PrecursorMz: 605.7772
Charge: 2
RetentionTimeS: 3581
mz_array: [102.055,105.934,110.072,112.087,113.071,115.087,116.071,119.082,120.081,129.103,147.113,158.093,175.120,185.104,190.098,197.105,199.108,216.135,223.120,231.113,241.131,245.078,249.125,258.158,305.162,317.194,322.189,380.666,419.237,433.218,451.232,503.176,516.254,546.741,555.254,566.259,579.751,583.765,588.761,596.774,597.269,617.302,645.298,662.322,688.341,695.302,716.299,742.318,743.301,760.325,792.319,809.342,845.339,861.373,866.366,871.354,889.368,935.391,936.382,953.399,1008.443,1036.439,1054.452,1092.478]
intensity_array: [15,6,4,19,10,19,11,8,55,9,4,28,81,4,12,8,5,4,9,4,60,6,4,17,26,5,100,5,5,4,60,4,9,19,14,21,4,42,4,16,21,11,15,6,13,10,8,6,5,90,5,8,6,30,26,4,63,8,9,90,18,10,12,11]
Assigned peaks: 102.055 -> imm. E; 112.087 -> imm. R-17; 120.081 -> imm. F; 158.093 -> y1-17; 175.120 -> y1; 241.131 -> b2-17; 245.078 -> ED internal; 258.158 -> b2; 305.162 -> y2-17; 317.194 -> a3; 322.189 -> y2; 380.666 -> b7^2+; 433.218 -> y3-18; 451.232 -> y3; 516.254 -> b5; 546.741 -> y9-17^2+; 555.254 -> y9^2+; 566.259 -> y4; 596.774 -> parent-18^2+; 597.269 -> parent-17^2+; 617.302 -> a6; 645.298 -> b6; 695.302 -> y5; 742.318 -> b7-18; 743.301 -> b7-17; 760.325 -> b7; 792.319 -> y6-17; 809.342 -> y6; 861.373 -> a8; 866.366 -> y7; 871.354 -> b8-18; 889.368 -> b8; 935.391 -> y8-18; 936.382 -> y8-17; 953.399 -> y8; 1008.443 -> a9; 1036.439 -> b9; 1092.478 -> y9-17
Candidate peptides:
1. TRSGNEDEFR [99%]
Mods: none; Error: +2.0 ppm; Bonds covered: 9 of 9; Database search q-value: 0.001; Specificity: one end was not made by the enzyme

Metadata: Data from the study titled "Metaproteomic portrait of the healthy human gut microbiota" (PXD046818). Experimental condition: organism: human gut metagenome; material: feces; clinical group: healthy. The digestion used trypsin. MS/MS on orbitrap, fragmentation by HCD.